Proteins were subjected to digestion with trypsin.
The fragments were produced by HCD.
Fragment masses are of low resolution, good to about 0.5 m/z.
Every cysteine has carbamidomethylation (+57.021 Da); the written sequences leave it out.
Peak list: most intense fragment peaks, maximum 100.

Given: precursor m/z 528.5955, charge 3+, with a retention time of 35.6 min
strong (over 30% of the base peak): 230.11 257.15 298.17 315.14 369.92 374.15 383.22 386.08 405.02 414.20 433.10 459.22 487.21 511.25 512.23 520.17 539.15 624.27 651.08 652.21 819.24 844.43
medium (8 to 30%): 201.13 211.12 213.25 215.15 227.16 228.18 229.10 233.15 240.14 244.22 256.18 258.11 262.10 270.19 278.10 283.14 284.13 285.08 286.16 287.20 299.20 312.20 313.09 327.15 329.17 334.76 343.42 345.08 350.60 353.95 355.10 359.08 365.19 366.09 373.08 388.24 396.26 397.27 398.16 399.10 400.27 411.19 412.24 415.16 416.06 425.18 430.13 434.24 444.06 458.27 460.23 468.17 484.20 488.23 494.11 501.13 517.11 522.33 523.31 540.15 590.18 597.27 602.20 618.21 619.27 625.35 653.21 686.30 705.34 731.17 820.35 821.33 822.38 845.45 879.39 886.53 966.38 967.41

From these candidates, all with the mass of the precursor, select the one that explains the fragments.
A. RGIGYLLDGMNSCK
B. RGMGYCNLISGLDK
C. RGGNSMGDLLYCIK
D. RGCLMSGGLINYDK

(D)
Matched b and y ion counts: 3 for A, 7 for B, 4 for C and 20 for D.

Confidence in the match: 99%
Peak labels: 244.22: b4^2 | 262.10: y2 | 374.15: b3 | 383.22: y6^2 | 425.18: y3 | 487.21: b4 | 488.23: b4 isotope | 523.31: b10^2 | 539.15: y4 | 540.15: y4 isotope | 618.21: b5 | 652.21: y5 | 653.21: y5 isotope | 819.24: b8 | 820.35: b8 isotope | 822.38: y7 | 879.39: y8 | 966.38: y9